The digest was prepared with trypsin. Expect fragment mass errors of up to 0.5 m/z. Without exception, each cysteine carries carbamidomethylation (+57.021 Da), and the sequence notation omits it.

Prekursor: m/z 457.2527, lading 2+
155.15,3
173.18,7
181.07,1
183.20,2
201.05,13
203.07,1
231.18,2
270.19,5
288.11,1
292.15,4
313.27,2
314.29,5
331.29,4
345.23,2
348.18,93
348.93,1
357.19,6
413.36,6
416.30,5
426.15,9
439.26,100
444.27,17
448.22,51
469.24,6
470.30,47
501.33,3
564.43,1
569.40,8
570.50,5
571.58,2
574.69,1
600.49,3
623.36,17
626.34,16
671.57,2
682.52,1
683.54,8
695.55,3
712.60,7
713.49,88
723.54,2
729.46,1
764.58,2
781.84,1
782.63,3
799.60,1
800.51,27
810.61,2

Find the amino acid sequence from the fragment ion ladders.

At charge 2+, a precursor m/z of 457.2527 gives a neutral mass of 912.491 Da.

y series, C-terminal residue first, counted from water plus a proton (19.018):
y ion 314.29: +295.27 = a stretch of undetermined residues
y ion 413.36: +99.07 = V
y ion 470.30: +56.94 = G
y ion 569.40: +99.10 = V
y ion 626.34: +56.94 = G
y ion 713.49: +87.15 = S
y ion 800.51: +87.02 = S
Difference between MH+ and the last y ion: 112.99 = L/I

Start at 1.007 (a proton) and follow the b series from the N-terminus:
b2 201.05: +200.04 = possibly A + E, or L/I + S, or T + V
b ion 444.27: +243.22 = possibly D + K/Q, or E + N, or G + W, or R + S
b ion 501.33: +57.06 = G
b ion 600.49: +99.16 = V
Gap between the last b ion and the whole peptide (MH+, less water): 295.00 = a stretch of undetermined residues

From these steps alone: LSSGVGV[gap 295.27]. Mass does not tell L from I, so L stands for either.

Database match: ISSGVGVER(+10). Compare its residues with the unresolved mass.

ER(+10) accounts for the 295.27 gap (calc. 295.152).
Calculated mass 912.490 Da; observed 912.491 Da.

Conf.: secure, 99%
Interpreted peaks: a2+ 173.18; b2-H2O+ 183.20; b2+ 201.05; b3-H2O+ 270.19; y2+ 314.29; y7++ 357.19; y3+ 413.36; a5+ 416.30; b5-H2O+ 426.15; b5+ 444.27; precursor-H2O++ 448.22; y4+ 470.30; b6+ 501.33; y5+ 569.40; b7+ 600.49; y6+ 626.34; y7-H2O+ 695.55; y7+ 713.49; y8+ 800.51